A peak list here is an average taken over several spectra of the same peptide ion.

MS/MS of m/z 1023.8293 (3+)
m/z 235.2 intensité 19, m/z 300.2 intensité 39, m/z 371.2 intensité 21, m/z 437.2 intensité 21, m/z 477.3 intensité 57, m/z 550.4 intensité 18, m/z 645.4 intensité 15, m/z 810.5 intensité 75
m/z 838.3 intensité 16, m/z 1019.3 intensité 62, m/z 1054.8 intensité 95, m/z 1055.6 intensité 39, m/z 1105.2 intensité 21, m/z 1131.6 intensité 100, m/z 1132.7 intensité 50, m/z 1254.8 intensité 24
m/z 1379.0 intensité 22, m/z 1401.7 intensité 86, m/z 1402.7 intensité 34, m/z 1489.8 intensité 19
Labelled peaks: y4 (477.3); y7 (810.5); y10 (1131.6); y19++ (1019.3); y20++ (1054.8); y26++ (1379.0); y15-H2O++ or y15-NH3++ (838.3); y10 iso1 (1132.7)
Candidate: SIISYGELVAATGDGFNNEPHSPHVGLC(+57.02)K
P(correct): 60%

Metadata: Material from Zea mays was analysed. Fragmentation used: HCD. MS2 resolution: low (0.5 m/z tolerance).